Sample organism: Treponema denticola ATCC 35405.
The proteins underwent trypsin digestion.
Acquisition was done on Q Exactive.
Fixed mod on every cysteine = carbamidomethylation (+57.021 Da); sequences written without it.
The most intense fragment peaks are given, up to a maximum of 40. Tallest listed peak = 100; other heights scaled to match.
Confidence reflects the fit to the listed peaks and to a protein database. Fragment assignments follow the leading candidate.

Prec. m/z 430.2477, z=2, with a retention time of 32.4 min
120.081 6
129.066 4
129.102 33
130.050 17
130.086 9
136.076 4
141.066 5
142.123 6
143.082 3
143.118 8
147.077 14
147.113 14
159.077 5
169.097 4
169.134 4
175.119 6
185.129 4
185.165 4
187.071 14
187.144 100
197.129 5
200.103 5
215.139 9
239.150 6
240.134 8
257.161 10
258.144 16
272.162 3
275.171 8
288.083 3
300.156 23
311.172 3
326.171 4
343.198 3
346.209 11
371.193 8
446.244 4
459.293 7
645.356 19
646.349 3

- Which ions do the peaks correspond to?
  147.113 -> y1 +K; 275.171 -> y2 +Q; 346.209 -> y3 +A; 459.293 -> y4 +L; 645.356 -> y6 +GE; 215.139 -> b2 +TL; 272.162 -> b3 +G; 129.102 -> y1-H2O; 130.086 -> y1-NH3; 257.161 -> y2-H2O; 258.144 -> y2-NH3; 197.129 -> b2-H2O; 187.144 -> a2; 159.077 -> int GE-CO; 185.129 -> int LA; 187.071 -> int GE; 200.103 -> int AQ; 300.156 -> int LGE; 371.193 -> int GELA

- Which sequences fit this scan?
  TLGELAQK
Certainty: high